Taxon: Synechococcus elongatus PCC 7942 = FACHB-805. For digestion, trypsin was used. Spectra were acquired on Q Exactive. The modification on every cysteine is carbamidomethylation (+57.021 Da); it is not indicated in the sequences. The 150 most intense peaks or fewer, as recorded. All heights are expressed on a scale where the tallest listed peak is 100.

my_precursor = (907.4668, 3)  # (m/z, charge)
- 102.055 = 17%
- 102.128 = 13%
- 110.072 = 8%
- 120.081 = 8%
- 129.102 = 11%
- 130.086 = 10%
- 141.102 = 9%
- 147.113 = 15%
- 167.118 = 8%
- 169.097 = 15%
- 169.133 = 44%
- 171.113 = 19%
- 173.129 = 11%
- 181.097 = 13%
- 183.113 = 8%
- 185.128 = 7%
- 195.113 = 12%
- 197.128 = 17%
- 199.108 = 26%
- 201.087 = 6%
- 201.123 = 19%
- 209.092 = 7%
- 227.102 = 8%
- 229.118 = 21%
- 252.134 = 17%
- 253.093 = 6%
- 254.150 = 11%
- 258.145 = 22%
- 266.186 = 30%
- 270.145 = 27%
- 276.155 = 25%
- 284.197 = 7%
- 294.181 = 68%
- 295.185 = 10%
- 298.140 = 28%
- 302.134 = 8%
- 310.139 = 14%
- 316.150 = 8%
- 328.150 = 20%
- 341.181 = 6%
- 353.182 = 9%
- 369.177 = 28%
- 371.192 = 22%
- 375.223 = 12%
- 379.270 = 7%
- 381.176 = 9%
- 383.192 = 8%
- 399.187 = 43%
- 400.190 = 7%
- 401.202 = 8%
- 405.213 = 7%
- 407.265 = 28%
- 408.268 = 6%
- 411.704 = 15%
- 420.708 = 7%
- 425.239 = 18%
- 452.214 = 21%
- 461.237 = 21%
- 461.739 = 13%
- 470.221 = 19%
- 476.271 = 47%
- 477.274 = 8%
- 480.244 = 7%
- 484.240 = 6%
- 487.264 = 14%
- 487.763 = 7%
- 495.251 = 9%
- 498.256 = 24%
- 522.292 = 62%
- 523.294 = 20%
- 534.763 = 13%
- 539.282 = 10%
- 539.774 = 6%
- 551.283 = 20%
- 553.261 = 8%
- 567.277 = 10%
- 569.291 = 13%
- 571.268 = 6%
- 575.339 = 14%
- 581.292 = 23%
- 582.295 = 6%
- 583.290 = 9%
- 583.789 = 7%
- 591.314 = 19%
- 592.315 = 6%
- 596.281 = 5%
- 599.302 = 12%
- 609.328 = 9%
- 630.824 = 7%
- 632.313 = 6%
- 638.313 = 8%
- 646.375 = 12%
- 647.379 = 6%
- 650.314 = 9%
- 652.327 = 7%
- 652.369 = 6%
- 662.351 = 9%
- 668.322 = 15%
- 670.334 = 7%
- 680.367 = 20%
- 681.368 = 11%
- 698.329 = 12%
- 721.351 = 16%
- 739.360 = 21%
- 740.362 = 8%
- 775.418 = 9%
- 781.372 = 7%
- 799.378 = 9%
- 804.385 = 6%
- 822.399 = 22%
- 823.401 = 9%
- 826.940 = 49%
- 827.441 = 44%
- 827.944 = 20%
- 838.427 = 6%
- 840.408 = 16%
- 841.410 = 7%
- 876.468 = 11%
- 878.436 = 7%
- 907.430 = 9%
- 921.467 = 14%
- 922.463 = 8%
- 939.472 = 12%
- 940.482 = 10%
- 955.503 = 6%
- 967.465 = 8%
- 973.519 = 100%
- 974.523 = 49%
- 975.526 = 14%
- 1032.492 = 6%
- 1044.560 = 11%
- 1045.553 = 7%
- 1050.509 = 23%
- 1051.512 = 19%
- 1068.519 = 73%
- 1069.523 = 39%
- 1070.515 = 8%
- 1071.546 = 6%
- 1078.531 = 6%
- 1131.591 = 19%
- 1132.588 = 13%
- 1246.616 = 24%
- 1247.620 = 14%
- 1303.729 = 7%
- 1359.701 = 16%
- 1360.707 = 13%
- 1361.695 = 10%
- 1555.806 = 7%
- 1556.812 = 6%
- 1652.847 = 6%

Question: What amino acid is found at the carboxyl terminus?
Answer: Lysine [K].

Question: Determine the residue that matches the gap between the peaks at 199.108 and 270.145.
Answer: Measured gap 71.037 versus residue mass 71.037: a match to alanine (A).

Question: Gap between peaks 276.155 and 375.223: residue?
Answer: For a gap of 99.068, the match is valine (V), with residue mass 99.068.

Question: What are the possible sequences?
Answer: TPATPAEATVEPPVLDSAPTEAVTVEK - 0.99

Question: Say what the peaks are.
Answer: imm E at 102.06; y1-H2O at 129.10; y1-NH3 at 130.09; internal PA-CO at 141.10; y1 at 147.11; internal PP-CO at 167.12; internal PA at 169.10; internal PV-CO at 169.13; a2 at 171.11; internal TV-CO at 173.13; b2-H2O at 181.10; internal TV-H2O at 183.11; internal PP at 195.11; internal PV at 197.13; b2 at 199.11; internal AE at 201.09; internal TV at 201.12; internal EP-H2O at 209.09; internal EP at 227.10; internal VE at 229.12; b3-H2O at 252.13; y2-H2O at 258.15; b3 at 270.15; y2 at 276.16; internal PPV at 294.18; internal PPV iso1 at 295.19; internal PAE at 298.14; internal EAT at 302.13; internal PTE-H2O at 310.14; internal LDS at 316.15; internal PTE at 328.15; internal ATPA at 341.18; b4-H2O at 353.18; internal PAEA at 369.18; b4 at 371.19; y3 at 375.22; internal TPAE at 399.19; internal TPAE iso1 at 400.19; internal EATV at 401.20; internal PPVL at 407.27; internal PPVL iso1 at 408.27; internal PVLD at 425.24; internal PAEAT at 470.22; y4 at 476.27; y4 iso1 at 477.27; y9++ at 487.26; y9++ iso1 at 487.76; internal PTEAV at 498.26; internal PPVLD at 522.29; internal PPVLD iso1 at 523.29; b6 at 539.28; internal PATPAE at 567.28; internal PAEATV at 569.29; y5 at 575.34; internal PTEAVT at 599.30; internal PPVLDS at 609.33; y6 at 646.38; y6 iso1 at 647.38; b7-H2O at 650.31; b7 at 668.32; b8-H2O at 721.35; b8 at 739.36; b8 iso1 at 740.36; y7 at 775.42; b9-H2O at 822.40; b9-H2O iso1 at 823.40; y16++ at 826.94; y16++ iso1 at 827.44; y16++ iso2 at 827.94; b9 at 840.41; b9 iso1 at 841.41; y8 at 876.47; b10-H2O at 921.47; b10-H2O iso1 at 922.46; b10 at 939.47; b10 iso1 at 940.48; y9-H2O at 955.50; y9 at 973.52; y9 iso1 at 974.52; y9 iso2 at 975.53; y10 at 1044.56; b11-H2O at 1050.51; b11-H2O iso1 at 1051.51; b11 at 1068.52; b11 iso1 at 1069.52; y11 at 1131.59; y11 iso1 at 1132.59; y12 at 1246.62; y12 iso1 at 1247.62; y13 at 1359.70; y13 iso1 at 1360.71; y15 at 1555.81; y15 iso1 at 1556.81

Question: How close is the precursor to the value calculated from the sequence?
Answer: Calculation gives m/z 907.4674, hence an error of -0.7 ppm.

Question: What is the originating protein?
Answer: Sec-independent protein translocase protein TatA (tatA, Q31RR1), residues 59 to 85.